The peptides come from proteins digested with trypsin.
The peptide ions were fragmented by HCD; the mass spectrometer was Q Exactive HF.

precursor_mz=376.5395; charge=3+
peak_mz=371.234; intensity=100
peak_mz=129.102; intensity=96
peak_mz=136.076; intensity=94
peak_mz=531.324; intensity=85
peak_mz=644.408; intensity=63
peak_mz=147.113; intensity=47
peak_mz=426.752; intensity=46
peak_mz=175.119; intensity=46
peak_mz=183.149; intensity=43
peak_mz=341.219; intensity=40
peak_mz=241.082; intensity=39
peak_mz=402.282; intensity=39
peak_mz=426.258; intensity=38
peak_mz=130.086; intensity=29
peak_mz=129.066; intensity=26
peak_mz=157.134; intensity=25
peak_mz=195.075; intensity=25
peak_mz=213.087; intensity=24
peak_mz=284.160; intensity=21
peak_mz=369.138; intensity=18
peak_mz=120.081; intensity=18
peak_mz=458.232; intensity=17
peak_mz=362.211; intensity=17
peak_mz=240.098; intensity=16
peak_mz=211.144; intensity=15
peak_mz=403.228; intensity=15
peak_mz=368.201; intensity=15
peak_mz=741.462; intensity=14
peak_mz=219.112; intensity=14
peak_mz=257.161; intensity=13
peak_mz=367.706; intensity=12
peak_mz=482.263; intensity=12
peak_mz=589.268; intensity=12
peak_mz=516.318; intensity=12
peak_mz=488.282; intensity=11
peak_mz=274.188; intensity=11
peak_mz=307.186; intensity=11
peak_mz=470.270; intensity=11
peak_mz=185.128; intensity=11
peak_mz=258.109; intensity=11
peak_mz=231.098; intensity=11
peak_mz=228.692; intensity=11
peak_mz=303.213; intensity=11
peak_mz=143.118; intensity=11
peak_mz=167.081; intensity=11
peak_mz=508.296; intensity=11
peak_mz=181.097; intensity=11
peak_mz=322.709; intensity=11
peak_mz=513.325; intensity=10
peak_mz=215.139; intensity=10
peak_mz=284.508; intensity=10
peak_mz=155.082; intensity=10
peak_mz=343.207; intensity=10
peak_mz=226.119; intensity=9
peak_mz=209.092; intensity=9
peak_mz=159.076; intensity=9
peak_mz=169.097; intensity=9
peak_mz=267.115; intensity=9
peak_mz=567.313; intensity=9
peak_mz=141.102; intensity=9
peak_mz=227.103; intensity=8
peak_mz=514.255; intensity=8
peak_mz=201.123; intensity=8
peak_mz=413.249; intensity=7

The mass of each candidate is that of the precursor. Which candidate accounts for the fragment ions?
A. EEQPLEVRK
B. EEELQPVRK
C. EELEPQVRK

A.

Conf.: 0.98
Peak assignments: [(129.102, "y1-H2O"), (130.086, "y1-NH3"), (147.113, "y1"), (231.098, "a2"), (241.082, "b2-H2O"), (257.161, "y4-H2O++"), (303.213, "y2"), (322.709, "y5++"), (369.138, "b3-H2O"), (371.234, "y6++"), (402.282, "y3"), (426.258, "y7-H2O++"), (426.752, "y7-NH3++"), (531.324, "y4"), (644.408, "y5"), (741.462, "y6")]